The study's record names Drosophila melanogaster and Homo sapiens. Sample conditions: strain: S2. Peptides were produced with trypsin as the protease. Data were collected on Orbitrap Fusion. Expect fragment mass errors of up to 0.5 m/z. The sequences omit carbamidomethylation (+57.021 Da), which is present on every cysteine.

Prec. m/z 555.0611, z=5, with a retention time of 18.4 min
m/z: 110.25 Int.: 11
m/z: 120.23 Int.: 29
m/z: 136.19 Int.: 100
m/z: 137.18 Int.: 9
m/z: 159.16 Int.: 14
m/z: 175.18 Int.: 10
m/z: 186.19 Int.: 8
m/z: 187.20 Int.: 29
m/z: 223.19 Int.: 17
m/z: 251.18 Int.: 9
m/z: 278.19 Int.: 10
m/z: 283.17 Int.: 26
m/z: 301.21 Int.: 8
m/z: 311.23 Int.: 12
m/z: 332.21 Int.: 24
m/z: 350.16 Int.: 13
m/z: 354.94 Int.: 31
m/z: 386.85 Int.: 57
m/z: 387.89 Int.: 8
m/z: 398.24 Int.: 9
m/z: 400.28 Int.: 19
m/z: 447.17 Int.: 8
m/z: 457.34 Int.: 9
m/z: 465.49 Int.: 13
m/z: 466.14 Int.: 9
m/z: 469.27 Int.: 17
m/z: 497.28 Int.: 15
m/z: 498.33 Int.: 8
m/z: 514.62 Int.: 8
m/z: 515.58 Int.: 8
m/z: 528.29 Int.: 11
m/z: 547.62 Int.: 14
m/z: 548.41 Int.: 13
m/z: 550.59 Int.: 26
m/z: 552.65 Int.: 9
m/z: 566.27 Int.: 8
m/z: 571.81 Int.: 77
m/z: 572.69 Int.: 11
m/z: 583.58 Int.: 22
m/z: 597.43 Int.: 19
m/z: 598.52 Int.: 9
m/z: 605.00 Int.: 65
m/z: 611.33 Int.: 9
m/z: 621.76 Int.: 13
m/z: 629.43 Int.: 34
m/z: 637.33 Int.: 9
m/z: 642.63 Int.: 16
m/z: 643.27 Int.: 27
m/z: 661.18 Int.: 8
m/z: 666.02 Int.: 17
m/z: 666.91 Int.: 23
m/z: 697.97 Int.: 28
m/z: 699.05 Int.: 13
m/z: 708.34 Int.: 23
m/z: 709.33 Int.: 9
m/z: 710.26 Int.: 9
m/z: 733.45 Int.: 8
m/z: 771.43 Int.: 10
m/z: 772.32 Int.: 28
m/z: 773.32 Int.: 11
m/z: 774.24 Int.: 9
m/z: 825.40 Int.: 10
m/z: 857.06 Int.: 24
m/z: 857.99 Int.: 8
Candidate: VSYFYNADVGNFHYGAGHPM(+15.99)KPQR (99%)
Chemical formula: C126H175N35O35S | Mass error: -0.7 ppm | Cleavages seen: 12 of 23 | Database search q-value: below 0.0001 | Source protein: Histone deacetylase (HDAC3, Q9VNC2) | Protein positions: 6-29 | Neutral mass: 2770.269 Da | Stretches of unproven order: V1-S2, Y5-D8, G10-N11, Y14-H18, P19-M20, P22-Q23
Matched peaks: immonium H 110.25; immonium F 120.23; immonium Y 136.19; a2+ 159.16; y1+ 175.18; b2+ 187.20; b3-H2O+ 332.21; b3+ 350.16; y6++ 386.85; y3+ 400.28; b4+ 497.28; y4+ 528.29; y15-NH3+++ 566.27; y15+++ 571.81; y16+++ 605.00; y11++ 629.43; y12++ 697.97; y13++ 771.43; y6+ 772.32; y6+ M+1 773.32; y15++ 857.06